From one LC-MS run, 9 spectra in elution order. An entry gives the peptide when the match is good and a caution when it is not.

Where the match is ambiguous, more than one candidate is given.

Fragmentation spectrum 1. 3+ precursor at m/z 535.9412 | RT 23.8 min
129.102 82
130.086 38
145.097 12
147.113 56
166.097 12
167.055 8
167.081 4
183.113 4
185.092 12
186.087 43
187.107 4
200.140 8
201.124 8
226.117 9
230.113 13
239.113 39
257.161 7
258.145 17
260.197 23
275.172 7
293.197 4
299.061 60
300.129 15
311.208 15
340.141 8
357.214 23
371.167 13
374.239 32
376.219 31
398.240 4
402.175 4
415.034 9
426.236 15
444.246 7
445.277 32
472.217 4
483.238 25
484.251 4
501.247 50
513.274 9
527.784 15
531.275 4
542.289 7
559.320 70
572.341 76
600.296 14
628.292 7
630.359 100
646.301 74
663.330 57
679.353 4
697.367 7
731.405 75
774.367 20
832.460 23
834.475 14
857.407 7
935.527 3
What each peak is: 147.113 y1+; 260.197 y2+; 374.239 y3+; 445.277 y4+; 559.320 y5+; 630.359 y6+; 731.405 y7+; 832.460 y8+; 444.246 b4+; 531.275 b5+; 646.301 b6+; 774.367 b7+; 129.102 y1-H2O+; 130.086 y1-NH3+; 357.214 y3-NH3+; 542.289 y5-NH3+; 311.208 b3-H2O+; 426.236 b4-H2O+; 513.274 b5-H2O+; 628.292 b6-H2O+; 857.407 b8-H2O+; 183.113 int(SI-H2O); 186.087 int(AN); 201.124 int(SI); 230.113 int(QT); 300.129 int(NAN); 371.167 int(ANAN)
Likeliest peptide: KSIS(fo)SDQTTANANIK
Chance of being right: 0.35
Runners-up: (fo)-KSISSDQTTANANIK, 0.25; KS(fo)ISSDQTTANANIK, 0.20; anything else, 0.20

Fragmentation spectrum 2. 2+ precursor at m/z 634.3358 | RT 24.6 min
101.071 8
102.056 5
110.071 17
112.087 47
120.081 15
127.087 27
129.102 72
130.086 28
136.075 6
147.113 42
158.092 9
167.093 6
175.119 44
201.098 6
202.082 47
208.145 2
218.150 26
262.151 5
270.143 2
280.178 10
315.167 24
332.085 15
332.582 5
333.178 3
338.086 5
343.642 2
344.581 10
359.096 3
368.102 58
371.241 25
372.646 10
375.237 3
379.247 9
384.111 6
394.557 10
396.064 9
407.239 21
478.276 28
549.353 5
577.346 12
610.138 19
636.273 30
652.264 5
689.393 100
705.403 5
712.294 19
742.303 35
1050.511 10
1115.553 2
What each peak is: 147.113 y1+; 218.150 y2+; 333.178 y3+; 407.239 b3+; 478.276 b4+; 577.346 b5+; 705.403 b6+; 1050.511 b9+; 129.102 y1-H2O+; 130.086 y1-NH3+; 315.167 y3-H2O+; 167.093 a1+; 280.178 a2+; 379.247 a3+; 549.353 a5+; 101.071 immonium Q; 102.056 immonium E; 110.071 immonium H
Likeliest peptide: H(cam)LVAVQTEDAK
Chance of being right: 0.45
Runners-up: (cam)-HLVAVQTEDAK, 0.20; anything else, 0.35

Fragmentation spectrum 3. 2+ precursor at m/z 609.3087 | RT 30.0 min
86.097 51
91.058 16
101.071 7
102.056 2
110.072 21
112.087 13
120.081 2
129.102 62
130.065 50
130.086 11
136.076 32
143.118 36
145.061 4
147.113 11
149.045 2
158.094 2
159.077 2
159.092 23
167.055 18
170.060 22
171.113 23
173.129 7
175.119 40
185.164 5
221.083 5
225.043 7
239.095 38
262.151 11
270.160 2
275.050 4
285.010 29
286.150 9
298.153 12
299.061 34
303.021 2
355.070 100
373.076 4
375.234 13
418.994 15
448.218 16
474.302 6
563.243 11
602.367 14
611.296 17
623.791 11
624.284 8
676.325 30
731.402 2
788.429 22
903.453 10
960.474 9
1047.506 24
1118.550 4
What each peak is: 175.119 y1+; 262.151 y2+; 375.234 y3+; 474.302 y4+; 602.367 y5+; 731.402 y6+; 788.429 y7+; 903.453 y8+; 960.474 y9+; 1047.506 y10+; 1118.550 y11+; 171.113 b2+; 158.094 y1-NH3+; 143.118 a2+; 86.097 immonium L/I; 101.071 immonium Q; 102.056 immonium E; 112.087 immonium R-NH3
Likeliest peptide: VASGN(deam)GEQVLSR
Chance of being right: 0.99
Calculated monoisotopic mass: 1216.6048 Da
Precursor mass error: -1.6 ppm

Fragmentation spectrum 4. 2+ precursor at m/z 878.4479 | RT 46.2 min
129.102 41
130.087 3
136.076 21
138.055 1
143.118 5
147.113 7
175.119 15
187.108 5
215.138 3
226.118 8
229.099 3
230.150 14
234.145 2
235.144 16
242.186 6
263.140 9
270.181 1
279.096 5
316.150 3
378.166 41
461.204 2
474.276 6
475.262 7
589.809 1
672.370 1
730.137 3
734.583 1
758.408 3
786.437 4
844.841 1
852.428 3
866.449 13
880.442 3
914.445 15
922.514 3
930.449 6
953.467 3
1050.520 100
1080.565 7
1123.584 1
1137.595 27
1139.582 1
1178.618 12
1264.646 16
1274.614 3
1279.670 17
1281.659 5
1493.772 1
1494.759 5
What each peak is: 175.119 y1+; 475.262 y4+; 852.428 y7+; 953.467 y8+; 1050.520 y9+; 1178.618 y10+; 589.809 y10++; 1279.670 y11+; 1493.772 y13+; 263.140 b2+; 378.166 b3+; 1281.659 b11+; 1494.759 b13+; 235.144 a2+; 187.108 int(VS); 230.150 int(TK); 279.096 int(YD); 316.150 int(DVT); 136.076 immonium Y
Likeliest peptide: VYDVTKPTTFENVSR
Chance of being right: 0.99
Calculated monoisotopic mass: 1754.8839 Da
Precursor mass error: -1.5 ppm

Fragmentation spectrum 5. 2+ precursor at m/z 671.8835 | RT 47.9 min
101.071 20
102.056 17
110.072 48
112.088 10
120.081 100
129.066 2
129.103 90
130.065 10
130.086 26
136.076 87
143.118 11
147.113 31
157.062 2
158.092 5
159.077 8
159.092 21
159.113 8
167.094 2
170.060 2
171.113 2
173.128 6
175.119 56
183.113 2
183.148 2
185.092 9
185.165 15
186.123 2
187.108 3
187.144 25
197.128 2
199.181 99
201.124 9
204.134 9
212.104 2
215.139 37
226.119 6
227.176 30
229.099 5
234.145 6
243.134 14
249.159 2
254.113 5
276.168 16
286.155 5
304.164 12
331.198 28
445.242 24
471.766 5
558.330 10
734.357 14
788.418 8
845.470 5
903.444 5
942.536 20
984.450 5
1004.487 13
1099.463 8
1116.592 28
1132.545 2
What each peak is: 147.113 y1+; 234.145 y2+; 331.198 y3+; 445.242 y4+; 558.330 y5+; 845.470 y8+; 942.536 y9+; 471.766 y9++; 1116.592 y11+; 227.176 b2+; 129.103 y1-H2O+; 130.086 y1-NH3+; 199.181 a2+
Likeliest peptide: LISSPSSIINPSK
Chance of being right: 0.99
Calculated monoisotopic mass: 1341.7504 Da
Precursor mass error: +1.5 ppm

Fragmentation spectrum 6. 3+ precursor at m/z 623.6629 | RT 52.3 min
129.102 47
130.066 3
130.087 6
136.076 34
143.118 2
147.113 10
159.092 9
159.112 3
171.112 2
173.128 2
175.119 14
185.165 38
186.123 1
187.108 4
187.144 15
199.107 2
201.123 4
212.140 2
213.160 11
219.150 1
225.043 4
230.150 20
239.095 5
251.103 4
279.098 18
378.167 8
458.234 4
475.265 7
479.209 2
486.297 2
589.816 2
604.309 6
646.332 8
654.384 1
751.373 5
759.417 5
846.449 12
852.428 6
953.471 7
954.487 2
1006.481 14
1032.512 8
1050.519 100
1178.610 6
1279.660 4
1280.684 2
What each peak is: 175.119 y1+; 475.265 y4+; 604.309 y5+; 751.373 y6+; 852.428 y7+; 953.471 y8+; 1050.519 y9+; 1178.610 y10+; 589.816 y10++; 1279.660 y11+; 213.160 b2+; 458.234 y4-NH3+; 1032.512 y9-H2O+; 185.165 a2+; 159.112 int(VS-CO); 171.112 int(PT-CO); 173.128 int(VT-CO); 187.108 int(VS); 199.107 int(PT); 201.123 int(VT); 212.140 int(TK-H2O); 230.150 int(TK); 251.103 int(YD-CO); 279.098 int(YD); 378.167 int(VYD); 136.076 immonium Y
Likeliest peptide: LVYDVTKPTTFENVSR
Chance of being right: 0.99
Calculated monoisotopic mass: 1867.9680 Da
Precursor mass error: -0.6 ppm

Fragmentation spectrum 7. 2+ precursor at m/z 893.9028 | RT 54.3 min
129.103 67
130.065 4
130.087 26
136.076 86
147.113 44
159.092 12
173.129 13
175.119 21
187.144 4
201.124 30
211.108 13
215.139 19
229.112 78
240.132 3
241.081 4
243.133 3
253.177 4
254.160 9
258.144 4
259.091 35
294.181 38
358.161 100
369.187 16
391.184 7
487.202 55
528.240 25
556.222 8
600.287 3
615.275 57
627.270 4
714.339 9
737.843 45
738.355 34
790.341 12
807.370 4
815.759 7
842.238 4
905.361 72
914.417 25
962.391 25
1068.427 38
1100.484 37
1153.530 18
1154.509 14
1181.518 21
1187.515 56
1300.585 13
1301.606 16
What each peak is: 147.113 y1+; 391.184 y3+; 528.240 y4+; 615.275 y5+; 714.339 y6+; 914.417 y8+; 1100.484 y10+; 1187.515 y11+; 358.161 b3+; 487.202 b4+; 600.287 b5+; 129.103 y1-H2O+; 130.087 y1-NH3+; 258.144 y2-H2O+; 211.108 b2-H2O+; 1154.509 b11-H2O+; 201.124 a2+; 215.139 int(LE-CO); 241.081 int(EE-H2O); 243.133 int(LE); 259.091 int(EE)
Likeliest peptide: (fo)-SLEELSGEAEVSHDEK
Chance of being right: 0.80
Runners-up: S(fo)LEELSGEAEVSHDEK, 0.10

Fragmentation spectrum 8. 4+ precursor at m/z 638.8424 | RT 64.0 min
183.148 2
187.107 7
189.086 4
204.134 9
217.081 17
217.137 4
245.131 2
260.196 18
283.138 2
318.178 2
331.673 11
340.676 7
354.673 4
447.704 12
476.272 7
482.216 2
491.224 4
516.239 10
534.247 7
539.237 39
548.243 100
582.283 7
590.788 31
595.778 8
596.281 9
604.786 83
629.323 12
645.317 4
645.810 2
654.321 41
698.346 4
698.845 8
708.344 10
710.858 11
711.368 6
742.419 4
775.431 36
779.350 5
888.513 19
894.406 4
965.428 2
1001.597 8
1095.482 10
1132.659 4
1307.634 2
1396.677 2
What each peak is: 260.196 y2+; 476.272 y4+; 775.431 y7+; 888.513 y8+; 1001.597 y9+; 708.344 b5+; 354.673 b5++; 894.406 b7+; 447.704 b7++; 491.224 b8++; 1095.482 b9+; 548.243 b9++; 604.786 b10++; 1307.634 b11+; 654.321 b11++; 710.858 b12++; 482.216 b8-H2O++; 539.237 b9-H2O++; 595.778 b10-H2O++; 596.281 b10-NH3++; 645.317 b11-H2O++; 645.810 b11-NH3++; 189.086 int(TD-CO); 217.081 int(TD); 217.137 int(IM-CO); 245.131 int(IM)
Likeliest peptide: ELRD(cam)HADSNIVIMLIGNKTDLK
Chance of being right: 0.30
Runners-up: E(cam)LRDHADSNIVIMLIGNKTDLK, 0.20; ELRDH(cam)ADSNIVIMLIGNKTDLK, 0.15; anything else, 0.35

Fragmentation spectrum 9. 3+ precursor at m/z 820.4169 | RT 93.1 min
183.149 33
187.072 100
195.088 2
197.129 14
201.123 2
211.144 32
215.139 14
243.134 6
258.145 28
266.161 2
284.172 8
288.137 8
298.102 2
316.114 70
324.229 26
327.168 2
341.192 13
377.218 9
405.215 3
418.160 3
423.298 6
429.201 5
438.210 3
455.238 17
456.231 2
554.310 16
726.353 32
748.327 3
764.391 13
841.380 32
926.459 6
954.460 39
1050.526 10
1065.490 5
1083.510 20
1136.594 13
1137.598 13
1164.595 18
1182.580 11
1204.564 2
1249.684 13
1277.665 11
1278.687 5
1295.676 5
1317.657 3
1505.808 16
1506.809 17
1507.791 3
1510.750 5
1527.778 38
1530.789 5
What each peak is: -
Likeliest peptide: no confident match

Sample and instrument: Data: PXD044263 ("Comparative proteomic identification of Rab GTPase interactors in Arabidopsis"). Species sampled: Arabidopsis thaliana. Liquid-grown seedling roots treated with NAA; DTSSP crosslinking, microsome solubilisation in CHAPS, anti-GFP magnetic bead co-IP; short SDS-PAGE, in-gel trypsin digestion; C18 nanoLC 60 min gradient, Q Exactive HF, top-12 HCD. Sample details: strain: Col-0; material: roots; treatment: naphthyl acetic acid; dose: 5 µM; time: 3 days after treatment (17 days growth); medium: 0.3x Murashige and Skoog, 1% sucrose, liquid; extract: anti-GFP co-immunoprecipitation of crosslinked microsomes. Protease for the digest: trypsin.